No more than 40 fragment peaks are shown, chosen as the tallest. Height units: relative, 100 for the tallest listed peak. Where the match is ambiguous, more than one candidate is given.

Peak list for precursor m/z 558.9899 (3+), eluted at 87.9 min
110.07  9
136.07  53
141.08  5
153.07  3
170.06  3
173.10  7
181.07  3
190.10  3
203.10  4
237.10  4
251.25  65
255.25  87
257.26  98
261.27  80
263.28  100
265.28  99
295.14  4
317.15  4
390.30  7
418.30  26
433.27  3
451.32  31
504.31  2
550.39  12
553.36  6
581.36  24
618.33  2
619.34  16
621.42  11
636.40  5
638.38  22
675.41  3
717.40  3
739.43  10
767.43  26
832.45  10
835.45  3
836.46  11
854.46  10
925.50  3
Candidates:
#1 [TMTpro]-IYGESAEAVK[TMTpro] - 99%
Modifications: a TMTpro tag on the N-terminus and a TMTpro tag on K10; Calculated mass: 1673.9485 Da; Mass error: -0.4 ppm; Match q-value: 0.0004; Neutral mass: 1673.948 Da
Fragment assignments:
ion	m/z
y1	451.32
y2	550.39
y3	621.42
b1	418.30
b2	581.36
b3	638.38
b4	767.43
b5	854.46
b6	925.50
b5-H2O	836.46
a1	390.30
a2	553.36
a4	739.43
imm. Y	136.07

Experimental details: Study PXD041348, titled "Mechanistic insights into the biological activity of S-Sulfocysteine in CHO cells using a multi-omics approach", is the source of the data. Origin (species): Cricetulus griseus. Conditions of this sample: run type: fraction series; strain: CHO-K1 GS; material: cells; extract: tryptic peptides, high pH reversed-phase fraction; fraction: fraction 2. The digesting enzyme was trypsin. These spectra were measured on timsTOF Pro.